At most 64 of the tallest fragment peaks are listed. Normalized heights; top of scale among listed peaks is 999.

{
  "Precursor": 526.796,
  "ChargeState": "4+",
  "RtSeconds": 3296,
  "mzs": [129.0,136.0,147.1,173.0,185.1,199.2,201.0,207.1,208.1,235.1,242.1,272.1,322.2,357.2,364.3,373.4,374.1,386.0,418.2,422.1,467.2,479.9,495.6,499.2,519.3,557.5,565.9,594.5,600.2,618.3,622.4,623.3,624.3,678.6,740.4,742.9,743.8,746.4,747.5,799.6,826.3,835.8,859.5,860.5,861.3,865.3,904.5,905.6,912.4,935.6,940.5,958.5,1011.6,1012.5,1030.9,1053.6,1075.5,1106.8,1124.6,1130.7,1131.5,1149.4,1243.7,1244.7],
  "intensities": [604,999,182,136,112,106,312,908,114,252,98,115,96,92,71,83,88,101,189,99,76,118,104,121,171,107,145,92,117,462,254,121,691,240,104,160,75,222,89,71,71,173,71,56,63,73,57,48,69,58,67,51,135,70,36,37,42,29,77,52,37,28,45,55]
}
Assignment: AYAEANKILGDVIKVTPSSK, probability 99%
Molecular formula: C94H158N24O30
Bonds covered: 12 of 19
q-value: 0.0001
Order taken from the database: A1-Y2, A3-E4, A5-N6, K7-I8, G10-D11, P17-S19
Fragment matches: 136.0: imm. Y, 207.1: a2+, 624.3: y18+++ or b18+++, 129.0: y1-H2O+, 618.3: y6+, 622.4: y12++, 235.1: b2+, 746.4: y7+, 418.2: y4+, 147.1: y1+, 835.8: y16++, 519.3: y5+, 742.9: y14++, 565.9: y11++, 479.9: y9++, 600.2: y6-H2O+ or y17+++, 747.5: y7+ 13C, 859.5: y8+, 940.5: y9-H2O+, 861.3: b8+, 935.6: y18++, 1130.7: y11+, 958.5: y9+, 1243.7: y12+, 1131.5: y11+ 13C

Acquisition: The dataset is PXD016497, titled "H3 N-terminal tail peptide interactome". The origin of the sample is Xenopus laevis. Streptavidin beads carrying biotinylated H3.3 tail peptides incubated with interphase or mitotic egg extracts, washed, on-bead trypsin/LysC digestion, C18 StageTip desalting; RSLCnano nanoLC coupled to an Orbitrap Fusion Tribrid; Sequest HF search (Proteome Discoverer). Experimental condition: material: egg extract; extract: biotinylated H3.3 N-terminal tail peptide pull-down, streptavidin beads. The enzyme used for digestion was trypsin. Fragmentation mode: HCD. Low-resolution MS/MS; allow 0.5 m/z on fragment masses.